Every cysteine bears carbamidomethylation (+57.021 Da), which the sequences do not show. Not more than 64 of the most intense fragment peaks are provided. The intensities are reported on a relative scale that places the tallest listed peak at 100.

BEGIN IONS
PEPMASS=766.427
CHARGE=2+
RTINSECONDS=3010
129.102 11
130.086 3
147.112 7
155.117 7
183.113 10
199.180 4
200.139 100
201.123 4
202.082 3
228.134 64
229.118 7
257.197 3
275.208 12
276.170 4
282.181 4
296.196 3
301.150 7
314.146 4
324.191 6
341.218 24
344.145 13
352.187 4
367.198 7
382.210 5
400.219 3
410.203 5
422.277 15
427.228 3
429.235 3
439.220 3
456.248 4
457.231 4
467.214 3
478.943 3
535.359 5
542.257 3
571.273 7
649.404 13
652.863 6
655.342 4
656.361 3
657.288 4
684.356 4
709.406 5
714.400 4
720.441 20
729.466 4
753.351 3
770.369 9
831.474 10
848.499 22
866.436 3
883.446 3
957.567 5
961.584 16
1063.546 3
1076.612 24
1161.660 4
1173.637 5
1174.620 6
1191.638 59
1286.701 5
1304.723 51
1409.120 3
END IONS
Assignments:
* 129.102 = y(1)-H2O
* 130.086 = y(1)-NH3
* 147.112 = y(1)
* 200.139 = a(2)
* 201.123 = internal LD-CO
* 228.134 = b(2)
* 229.118 = internal LD
* 257.197 = y(2)-H2O
* 275.208 = y(2)
* 276.170 = internal FK
* 314.146 = internal QAN
* 324.191 = b(3)-NH3
* 341.218 = b(3)
* 344.145 = internal LDD
* 422.277 = y(3)
* 427.228 = internal IQAN
* 439.220 = b(4)-NH3
* 456.248 = b(4)
* 457.231 = internal LLDD
* 535.359 = y(4)
* 571.273 = b(5)
* 649.404 = y(5)
* 652.863 = y(11)^2+
* 656.361 = a(6)
* 684.356 = b(6)
* 709.406 = y(12)^2+
* 720.441 = y(6)
* 831.474 = y(7)-NH3
* 848.499 = y(7)
* 883.446 = b(8)
* 961.584 = y(8)
* 1076.612 = y(9)
* 1173.637 = y(10)-H2O
* 1174.620 = y(10)-NH3
* 1191.638 = y(10)
* 1286.701 = y(11)-H2O
* 1304.723 = y(11)
Proposed peptide: NLLDDIQANIFKK
ID confidence: 99%
PTMs: none | Theoretical neutral mass: 1530.8406 Da | Share of listed intensity explained: 82% | Backbone bonds with an ion: 12 of 12 | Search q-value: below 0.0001 | Neutral mass: 1530.839 Da | Order not shown by the fragments: none

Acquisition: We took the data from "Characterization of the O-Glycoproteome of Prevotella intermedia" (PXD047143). The origin of the sample is Prevotella intermedia ATCC 25611 = DSM 20706. Recorded for this sample: strain: ATCC 25611. For digestion, trypsin was used. MS used: Orbitrap Fusion Lumos.